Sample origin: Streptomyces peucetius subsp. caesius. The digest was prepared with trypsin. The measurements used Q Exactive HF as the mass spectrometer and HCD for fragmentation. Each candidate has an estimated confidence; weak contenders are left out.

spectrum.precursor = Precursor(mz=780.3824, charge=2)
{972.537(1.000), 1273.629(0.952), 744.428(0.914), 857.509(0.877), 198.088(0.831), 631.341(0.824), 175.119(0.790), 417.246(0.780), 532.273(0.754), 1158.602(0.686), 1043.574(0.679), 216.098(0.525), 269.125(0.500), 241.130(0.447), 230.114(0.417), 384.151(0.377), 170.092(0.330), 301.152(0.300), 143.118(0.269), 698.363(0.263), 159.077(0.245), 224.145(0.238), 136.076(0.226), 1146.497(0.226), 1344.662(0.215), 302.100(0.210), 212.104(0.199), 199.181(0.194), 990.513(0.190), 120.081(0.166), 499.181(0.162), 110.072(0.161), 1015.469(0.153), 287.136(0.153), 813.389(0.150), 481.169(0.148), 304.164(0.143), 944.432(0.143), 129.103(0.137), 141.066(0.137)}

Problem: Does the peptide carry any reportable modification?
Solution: None.

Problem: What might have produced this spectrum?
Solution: GGTADDADLLVDLER
Certainty: high, 99%

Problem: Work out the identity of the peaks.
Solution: 141.07 (int(GT-H2O)), 159.08 (int(GT)), 175.12 (y1), 198.09 (b3-H2O), 212.10 (int(GTA-H2O)), 216.10 (b3), 230.11 (int(GTA)), 269.13 (b4-H2O), 287.14 (b4), 302.10 (int(ADD)), 304.16 (y2), 384.15 (b5-H2O), 417.25 (y3), 499.18 (b6-H2O), 532.27 (y4), 631.34 (y5), 744.43 (y6), 857.51 (y7), 972.54 (y8), 1043.57 (y9), 1158.60 (y10), 1273.63 (y11), 1344.66 (y12)

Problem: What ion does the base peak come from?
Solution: m/z 972.537 = y8; the last 8 residues (DLLVDLER), charge 1+.

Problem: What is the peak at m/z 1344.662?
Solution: m/z 1344.662 is identified as y12, representing the last 12 residues (ADDADLLVDLER), charge 1+.

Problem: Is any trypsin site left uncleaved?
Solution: None present.

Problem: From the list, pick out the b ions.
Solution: b3 and b4.